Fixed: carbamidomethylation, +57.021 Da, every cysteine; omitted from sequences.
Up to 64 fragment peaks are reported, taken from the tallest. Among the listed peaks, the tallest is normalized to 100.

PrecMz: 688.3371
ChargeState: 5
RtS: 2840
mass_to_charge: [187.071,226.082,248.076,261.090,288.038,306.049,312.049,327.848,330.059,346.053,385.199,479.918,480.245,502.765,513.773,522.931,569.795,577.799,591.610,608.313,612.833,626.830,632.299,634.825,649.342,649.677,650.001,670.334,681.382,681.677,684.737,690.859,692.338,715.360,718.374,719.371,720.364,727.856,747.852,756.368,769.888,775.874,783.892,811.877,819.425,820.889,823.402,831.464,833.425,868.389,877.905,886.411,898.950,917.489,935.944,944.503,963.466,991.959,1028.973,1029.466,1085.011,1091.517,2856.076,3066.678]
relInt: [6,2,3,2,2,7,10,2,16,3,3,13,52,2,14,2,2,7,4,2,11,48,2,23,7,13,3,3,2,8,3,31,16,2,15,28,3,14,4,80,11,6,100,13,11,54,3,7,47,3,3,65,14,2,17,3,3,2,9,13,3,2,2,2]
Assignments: [(187.071, "int. GE"), (261.090, "int. ME"), (385.199, "b10^3"), (479.918, "b13^3"), (480.245, "b8^2"), (513.773, "y10^2"), (522.931, "b14^3"), (577.799, "y11^2"), (626.830, "b11^2"), (634.825, "y12^2"), (690.859, "b12^2"), (692.338, "y13^2"), (719.371, "b13^2"), (727.856, "y14^2"), (747.852, "y15-NH3^2"), (756.368, "y15^2"), (783.892, "b14^2"), (811.877, "y16-H2O^2"), (820.889, "y16^2"), (833.425, "b15^2"), (877.905, "y17-NH3^2"), (886.411, "y17^2"), (898.950, "b16^2"), (935.944, "y18^2"), (963.466, "b17^2"), (991.959, "y19-NH3^2"), (1028.973, "y20^2"), (1029.466, "y20^2+i"), (1085.011, "b20^2")]
Possible peptides:
- GRRPQYSNPPVQGEVMEGADNQGAGEQGRPVR with an M+1 precursor - probable
Explained intensity: 79%
Organism: Homo sapiens
Observed mass: 3436.649 Da (M+1 peak)
Stretches of unproven order: G1-N8, G23-R32

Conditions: Sample species: Homo sapiens. Recorded for this sample: material: cell lysate tryptic digest; method: 1D RP UHPLC-MS/MS, 180 min gradient. Fragmentation was done with HCD.